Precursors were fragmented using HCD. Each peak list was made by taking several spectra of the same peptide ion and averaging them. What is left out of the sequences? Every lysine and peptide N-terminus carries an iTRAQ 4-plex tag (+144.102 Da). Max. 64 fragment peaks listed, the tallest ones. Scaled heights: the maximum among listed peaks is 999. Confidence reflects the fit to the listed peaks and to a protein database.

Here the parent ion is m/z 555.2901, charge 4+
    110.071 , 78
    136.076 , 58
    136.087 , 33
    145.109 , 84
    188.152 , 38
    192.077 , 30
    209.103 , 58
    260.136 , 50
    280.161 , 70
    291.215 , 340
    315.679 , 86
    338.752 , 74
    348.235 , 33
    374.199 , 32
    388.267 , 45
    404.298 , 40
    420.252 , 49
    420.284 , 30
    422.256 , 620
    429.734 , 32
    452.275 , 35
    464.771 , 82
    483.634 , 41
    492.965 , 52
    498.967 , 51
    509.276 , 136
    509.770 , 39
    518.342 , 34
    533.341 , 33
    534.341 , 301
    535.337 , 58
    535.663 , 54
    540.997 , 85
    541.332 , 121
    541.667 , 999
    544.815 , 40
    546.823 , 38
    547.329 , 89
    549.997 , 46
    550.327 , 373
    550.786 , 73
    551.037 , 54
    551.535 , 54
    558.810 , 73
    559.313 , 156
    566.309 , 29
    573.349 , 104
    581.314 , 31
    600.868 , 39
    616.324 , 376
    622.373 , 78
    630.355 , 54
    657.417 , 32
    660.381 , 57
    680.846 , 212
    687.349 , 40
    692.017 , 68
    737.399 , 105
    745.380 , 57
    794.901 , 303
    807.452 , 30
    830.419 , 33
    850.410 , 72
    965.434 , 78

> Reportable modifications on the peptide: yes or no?
No modifications to list.

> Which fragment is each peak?
- 110.071: imm. H
- 145.109: intact tag
- 209.103: int AH
- 260.136: b(1)
- 280.161: y(3)^2+
- 291.215: y(1)
- 315.679: y(4)^2+
- 422.256: y(2)
- 429.734: y(6)^2+
- 509.276: b(6)^2+
- 509.770: b(6)^2+ M+1
- 550.786: parent-18^4+
- 551.037: parent-17^4+
- 558.810: b(7)^2+
- 559.313: y(3)
- 616.324: b(8)^2+
- 630.355: y(4)
- 680.846: b(9)^2+
- 745.380: y(5)
- 794.901: b(11)^2+
- 830.419: b(12)^2+

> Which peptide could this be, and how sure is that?
DIEKENVDEIDAHMK
Est. probability: 0.99

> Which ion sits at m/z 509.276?
The identity of the m/z 509.276 peak is b(6)^2+: the first 6 residues (DIEKEN), charge 2+.

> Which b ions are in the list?
b1, b6, b7, b8, b9, b11 and b12.

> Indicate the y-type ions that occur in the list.
y1, y2, y3, y4, y5 and y6.